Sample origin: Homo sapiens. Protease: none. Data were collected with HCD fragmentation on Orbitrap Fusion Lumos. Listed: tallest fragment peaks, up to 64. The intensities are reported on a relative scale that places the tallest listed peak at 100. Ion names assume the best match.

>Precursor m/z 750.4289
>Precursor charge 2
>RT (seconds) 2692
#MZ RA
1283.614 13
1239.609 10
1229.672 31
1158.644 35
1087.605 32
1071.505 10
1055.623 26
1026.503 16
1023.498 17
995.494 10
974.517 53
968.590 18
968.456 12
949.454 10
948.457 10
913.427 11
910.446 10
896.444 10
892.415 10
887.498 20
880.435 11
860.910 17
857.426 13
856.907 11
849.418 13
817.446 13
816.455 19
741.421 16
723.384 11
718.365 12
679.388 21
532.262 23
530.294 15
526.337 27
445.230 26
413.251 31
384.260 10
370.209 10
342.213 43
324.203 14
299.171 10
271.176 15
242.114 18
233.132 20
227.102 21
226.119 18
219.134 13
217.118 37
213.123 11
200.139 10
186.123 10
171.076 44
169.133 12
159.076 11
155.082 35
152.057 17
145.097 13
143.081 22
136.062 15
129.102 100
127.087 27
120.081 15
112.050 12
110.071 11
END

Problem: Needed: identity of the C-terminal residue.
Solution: Valine, V.

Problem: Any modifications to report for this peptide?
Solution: The answer is no.

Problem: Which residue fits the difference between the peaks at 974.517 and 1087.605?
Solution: Taking the difference yields 113.088, in agreement with leucine or isoleucine (L/I), residue mass 113.084.

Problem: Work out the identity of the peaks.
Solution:
  219.134 y2
  445.230 y4
  532.262 y5
  816.455 y8
  974.517 y10
  1087.605 y11
  1158.644 y12
  1229.672 y13
  679.388 y14^2+
  143.081 b2
  271.176 b3
  342.213 b4
  413.251 b5
  526.337 b6
  741.421 b9
  968.590 b11
  1055.623 b12
  324.203 b4-H2O
  384.260 KAAL internal

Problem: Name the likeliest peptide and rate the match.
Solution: AAKAALSAGKVSPETV (99%)

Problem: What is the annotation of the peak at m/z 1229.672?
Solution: m/z 1229.672 is identified as y13, representing the last 13 residues (AALSAGKVSPETV), charge 1+.

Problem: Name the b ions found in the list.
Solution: b2, b3, b4, b5, b6, b9, b11 and b12.

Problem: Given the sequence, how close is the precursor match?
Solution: Since the calculated m/z is 750.4250, the error works out to +5.2 ppm.